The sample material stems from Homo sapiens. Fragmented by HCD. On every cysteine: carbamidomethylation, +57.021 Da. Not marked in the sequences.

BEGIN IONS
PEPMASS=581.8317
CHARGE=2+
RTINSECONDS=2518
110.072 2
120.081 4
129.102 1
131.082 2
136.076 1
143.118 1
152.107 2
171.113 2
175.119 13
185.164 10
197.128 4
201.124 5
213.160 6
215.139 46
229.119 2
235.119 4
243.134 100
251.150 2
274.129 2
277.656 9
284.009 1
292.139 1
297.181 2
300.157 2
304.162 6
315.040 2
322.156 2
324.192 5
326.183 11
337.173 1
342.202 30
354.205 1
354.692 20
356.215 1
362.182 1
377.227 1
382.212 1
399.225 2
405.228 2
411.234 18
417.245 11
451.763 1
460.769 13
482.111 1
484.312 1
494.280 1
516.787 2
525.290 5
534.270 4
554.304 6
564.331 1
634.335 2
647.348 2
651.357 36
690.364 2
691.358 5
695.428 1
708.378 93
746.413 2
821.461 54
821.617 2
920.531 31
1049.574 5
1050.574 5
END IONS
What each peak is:
175.119  y1
304.162  y2
417.245  y3
554.304  y4
651.357  y5
326.183  y5++
708.378  y6
354.692  y6++
821.461  y7
411.234  y7++
920.531  y8
460.769  y8++
1049.574  y9
525.290  y9++
243.134  b2
342.202  b3
746.413  b7
634.335  y5-NH3
690.364  y6-H2O
691.358  y6-NH3
451.763  y8-H2O++
324.192  b3-H2O
215.139  a2
143.118  int. LG-CO
171.113  int. LG
185.164  int. VL-CO
201.124  int. EV-CO
213.160  int. VL
229.119  int. EV
235.119  int. PH
251.150  int. HL
292.139  int. GPH
399.225  int. EVLG
110.072  Imm-H
1050.574  y9 isotope
Match: LEVLGPHLER
Estimated probability: 0.99
Formula: C52H87N15O15 | Monoisotopic mass: 1161.6506 Da | Explained intensity: 90% | Bond coverage: 9 of 9 | From protein: Torsin-3A (TOR3A, Q9H497) | Order not shown by the fragments: none